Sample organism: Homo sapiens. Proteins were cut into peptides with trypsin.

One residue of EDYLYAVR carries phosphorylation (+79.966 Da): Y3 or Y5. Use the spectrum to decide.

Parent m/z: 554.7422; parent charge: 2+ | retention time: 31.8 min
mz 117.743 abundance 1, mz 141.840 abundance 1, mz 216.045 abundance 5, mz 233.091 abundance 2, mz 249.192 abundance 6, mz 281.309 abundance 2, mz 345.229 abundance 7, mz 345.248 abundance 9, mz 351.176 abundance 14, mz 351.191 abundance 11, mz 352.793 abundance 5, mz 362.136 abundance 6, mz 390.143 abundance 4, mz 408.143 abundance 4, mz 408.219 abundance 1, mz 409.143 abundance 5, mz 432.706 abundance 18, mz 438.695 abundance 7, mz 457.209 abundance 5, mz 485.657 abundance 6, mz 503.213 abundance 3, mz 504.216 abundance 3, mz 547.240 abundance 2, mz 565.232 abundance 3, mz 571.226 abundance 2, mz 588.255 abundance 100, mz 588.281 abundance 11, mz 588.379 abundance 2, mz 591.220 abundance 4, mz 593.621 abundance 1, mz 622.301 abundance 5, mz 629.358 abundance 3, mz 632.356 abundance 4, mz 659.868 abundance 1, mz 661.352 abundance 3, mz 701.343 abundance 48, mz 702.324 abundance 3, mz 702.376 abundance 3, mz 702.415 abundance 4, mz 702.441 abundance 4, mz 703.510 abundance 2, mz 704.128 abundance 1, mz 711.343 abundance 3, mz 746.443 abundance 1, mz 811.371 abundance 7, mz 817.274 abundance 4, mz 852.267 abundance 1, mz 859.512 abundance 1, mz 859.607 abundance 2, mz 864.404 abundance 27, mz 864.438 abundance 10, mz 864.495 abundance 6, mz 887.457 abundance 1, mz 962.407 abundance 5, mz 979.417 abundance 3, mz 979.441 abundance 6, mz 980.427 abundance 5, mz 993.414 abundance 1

So it is Y5: EDYLY[+79.9663]AVR. y5++ at 351.176, y4 at 588.255 and y5 at 701.343 can be explained by Y5 but not by Y3.

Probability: 0.99
Identified fragments:
- 345.229: y3
- 588.255: y4
- 701.343: y5
- 351.176: y5++
- 864.404: y6
- 432.706: y6++
- 408.143: b3
- 571.226: y4-NH3
- 962.407: y7-NH3
- 503.213: b4-H2O
- 817.274: b6-H2O
- 591.220: YLY[+79.9663]A internal